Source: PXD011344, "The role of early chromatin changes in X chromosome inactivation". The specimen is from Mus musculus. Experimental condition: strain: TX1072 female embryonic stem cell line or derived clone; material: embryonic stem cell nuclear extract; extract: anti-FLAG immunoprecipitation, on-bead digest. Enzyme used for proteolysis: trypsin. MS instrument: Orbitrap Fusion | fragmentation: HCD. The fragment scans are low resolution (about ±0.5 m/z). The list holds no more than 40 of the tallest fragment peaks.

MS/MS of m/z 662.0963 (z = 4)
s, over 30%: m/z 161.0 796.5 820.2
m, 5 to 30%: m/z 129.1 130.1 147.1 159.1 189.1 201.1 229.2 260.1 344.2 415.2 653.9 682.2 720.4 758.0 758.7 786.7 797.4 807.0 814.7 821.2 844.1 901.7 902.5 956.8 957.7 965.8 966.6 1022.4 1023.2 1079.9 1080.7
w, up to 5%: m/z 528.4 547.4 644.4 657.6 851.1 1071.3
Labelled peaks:
m/z 147.1: y1 +K
m/z 547.4: y5
m/z 786.7: y13^2
m/z 844.1: y14^2 +D
m/z 901.7: y15^2 +D
m/z 965.8: y16^2 +Q
m/z 1022.4: y17^2 +I
m/z 682.2: y17^3
m/z 1079.9: y18^2 +D
m/z 720.4: y18^3
m/z 758.0: y19^3 +I
m/z 820.2: y21^3 +AD
m/z 189.1: b2 +GM
m/z 758.7: b20^3
m/z 129.1: y1-H2O
m/z 161.0: a2
m/z 796.5: y20^3 or b21^3
m/z 159.1: immonium W
Candidate sequences:
* GMADIDIQDDKWRDLNVISSLLK: secure
Elemental formula: C115H189N31O38S
Monoisotopic mass: 2644.3531 Da
Error: +1.1 ppm
Intensity explained: 70%
Bond coverage: 11 of 22
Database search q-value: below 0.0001
Observed mass: 2644.356 Da